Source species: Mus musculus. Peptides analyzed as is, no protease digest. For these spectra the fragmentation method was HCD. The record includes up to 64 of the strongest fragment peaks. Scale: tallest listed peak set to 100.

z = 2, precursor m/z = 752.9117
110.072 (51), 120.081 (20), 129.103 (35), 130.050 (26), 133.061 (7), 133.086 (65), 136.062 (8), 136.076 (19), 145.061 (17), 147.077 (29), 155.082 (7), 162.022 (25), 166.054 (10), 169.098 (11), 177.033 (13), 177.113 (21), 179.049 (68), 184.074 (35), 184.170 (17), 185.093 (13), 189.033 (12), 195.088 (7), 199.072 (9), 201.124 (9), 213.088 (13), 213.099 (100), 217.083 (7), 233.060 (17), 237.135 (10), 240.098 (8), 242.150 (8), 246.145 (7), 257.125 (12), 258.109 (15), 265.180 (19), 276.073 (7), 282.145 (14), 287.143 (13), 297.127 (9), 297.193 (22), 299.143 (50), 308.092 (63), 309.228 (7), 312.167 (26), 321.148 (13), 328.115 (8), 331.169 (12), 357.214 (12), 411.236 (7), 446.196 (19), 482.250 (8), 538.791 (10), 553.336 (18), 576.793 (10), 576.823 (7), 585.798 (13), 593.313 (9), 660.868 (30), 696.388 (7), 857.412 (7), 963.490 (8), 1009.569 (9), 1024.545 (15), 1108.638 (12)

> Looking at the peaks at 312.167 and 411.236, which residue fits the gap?
The separation is 99.069, consistent with valine (V) at residue mass 99.068.

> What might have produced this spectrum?
(ac)-AAPAKGENLSLVVHG 0.99

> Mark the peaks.
| m/z | ion |
|---|---|
| 110.072 | immonium H |
| 185.093 | b2 |
| 195.088 | y2-H2O |
| 213.099 | y2 |
| 282.145 | b3 |
| 297.193 | int PAK |
| 312.167 | y3 |
| 411.236 | y4 |
| 482.250 | b10-H2O²⁺ |
| 538.791 | b11-H2O²⁺ |
| 576.823 | y11²⁺ |
| 660.868 | y13²⁺ |
| 696.388 | y14²⁺ |
| 963.490 | b10-H2O |
| 1024.545 | y10 |

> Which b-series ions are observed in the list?
b2 and b3.

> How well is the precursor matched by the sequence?
Taking 752.9095 as the calculated m/z, the error equals +2.9 ppm.

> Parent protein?
Sorbitol dehydrogenase (Sord, Q64442), residues 2 to 16 (not unique: other genes encoding it, 1).

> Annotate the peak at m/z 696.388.
The peak at m/z 696.388 is assigned to y14²⁺, which represents the last 14 residues (APAKGENLSLVVHG), charge 2+.